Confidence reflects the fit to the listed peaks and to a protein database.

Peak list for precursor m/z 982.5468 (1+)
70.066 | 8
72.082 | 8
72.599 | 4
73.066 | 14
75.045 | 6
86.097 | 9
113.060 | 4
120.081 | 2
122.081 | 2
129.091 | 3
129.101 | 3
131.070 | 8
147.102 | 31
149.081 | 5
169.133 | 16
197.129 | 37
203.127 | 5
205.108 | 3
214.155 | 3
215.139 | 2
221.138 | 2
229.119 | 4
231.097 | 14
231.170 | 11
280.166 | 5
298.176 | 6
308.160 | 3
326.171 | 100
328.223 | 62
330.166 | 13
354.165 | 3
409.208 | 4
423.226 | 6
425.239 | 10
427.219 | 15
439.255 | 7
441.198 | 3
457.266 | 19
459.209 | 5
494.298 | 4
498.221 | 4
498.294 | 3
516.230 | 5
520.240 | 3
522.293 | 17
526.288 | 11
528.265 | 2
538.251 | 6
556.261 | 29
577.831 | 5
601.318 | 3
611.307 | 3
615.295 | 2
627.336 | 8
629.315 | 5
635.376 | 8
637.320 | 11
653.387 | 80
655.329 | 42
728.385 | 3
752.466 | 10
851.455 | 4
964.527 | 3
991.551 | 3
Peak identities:
| m/z | ion |
|---|---|
| 326.171 | int. EVP |
| 653.387 | y6 |
| 328.223 | y3 |
| 655.329 | b6 |
| 197.129 | int. VP |
| 457.266 | y4 |
| 522.293 | int. PVEPV |
| 169.133 | int. VP-CO |
| 427.219 | b4 |
| 231.097 | b2 |
| 330.166 | b3 |
| 526.288 | b5 |
| 231.170 | y2 |
| 637.320 | b6-H2O |
| 425.239 | int. EVPV |
| 86.097 | immonium L/I |
| 627.336 | a6 |
| 72.082 | immonium V |
| 70.066 | immonium P |
| 635.376 | y6-H2O |
| 439.255 | y4-H2O |
| 423.226 | int. PVEP |
| 851.455 | b8 |
| 409.208 | b4-H2O |
| 229.119 | int. EV |
| 308.160 | int. EVP-H2O |
| 498.294 | a5 |
| 964.527 | prec-H2O |
Best match: TEVPVEPVL
Probability correct: 99%
Modified residues: none
Chemical formula: C45H75N9O15
Calculated monoisotopic mass: 981.5383 Da
Precursor error: +1.3 ppm
Bond coverage: 7 of 8
From protein: Pinin (PNN, Q9H307)
Position in protein: 538-546

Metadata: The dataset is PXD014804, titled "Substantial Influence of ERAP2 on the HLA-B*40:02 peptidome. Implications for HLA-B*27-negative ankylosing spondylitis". Origin (species): Homo sapiens. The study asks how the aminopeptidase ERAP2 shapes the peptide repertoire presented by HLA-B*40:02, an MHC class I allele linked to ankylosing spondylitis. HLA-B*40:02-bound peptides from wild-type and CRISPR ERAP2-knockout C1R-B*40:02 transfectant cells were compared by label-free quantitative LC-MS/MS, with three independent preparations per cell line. Recorded for this sample: strain: HMy2.C1R transfected with HLA-B*40:02; material: B lymphoblastoid cells; extract: HLA class I-bound peptides (W6/32 immunoaffinity, acid elution). No protease digestion was performed before the peptides were measured. The spectra come from Q Exactive, and fragmentation was by HCD.